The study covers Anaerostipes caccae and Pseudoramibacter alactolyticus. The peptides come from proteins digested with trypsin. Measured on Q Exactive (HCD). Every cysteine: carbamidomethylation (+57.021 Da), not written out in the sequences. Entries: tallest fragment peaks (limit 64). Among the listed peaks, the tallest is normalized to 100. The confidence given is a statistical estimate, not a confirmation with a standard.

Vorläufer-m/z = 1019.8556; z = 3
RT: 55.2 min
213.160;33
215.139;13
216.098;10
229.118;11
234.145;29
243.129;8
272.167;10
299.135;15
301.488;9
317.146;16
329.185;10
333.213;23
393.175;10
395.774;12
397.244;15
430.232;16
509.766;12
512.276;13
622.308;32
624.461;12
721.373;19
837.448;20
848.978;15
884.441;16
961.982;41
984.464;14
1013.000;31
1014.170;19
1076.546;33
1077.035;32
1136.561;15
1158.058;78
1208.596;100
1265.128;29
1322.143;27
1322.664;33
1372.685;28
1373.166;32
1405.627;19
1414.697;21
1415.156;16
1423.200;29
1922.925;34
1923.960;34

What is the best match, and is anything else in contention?
1. VITTNLTYQTPELLERDWYVSSDVSK (very strong)

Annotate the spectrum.
234.145	y2
333.213	y3
622.308	y6
721.373	y7
884.441	y8
1922.925	y16
961.982	y16++
1076.546	y18++
1158.058	y19++
1208.596	y20++
1265.128	y21++
1322.143	y22++
1372.685	y23++
1423.200	y24++
213.160	b2
430.232	y4-H2O
1414.697	y24-NH3++
397.244	b4-H2O
512.276	b5-NH3
1014.170	precursor-NH3+++
215.139	internal-IT
216.098	internal-TN
299.135	internal-TTN-H2O
317.146	internal-TTN
393.175	internal-TYQ

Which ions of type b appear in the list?
b2.

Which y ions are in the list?
y2, y3, y6, y7, y8, y16, y18, y19, y20, y21, y22, y23 and y24.

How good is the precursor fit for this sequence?
A theoretical m/z of 1019.8520 puts the error at +3.5 ppm.

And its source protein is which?
ribose-phosphate diphosphokinase (prs, B0MG66, Anaerostipes caccae), residues 222 to 247.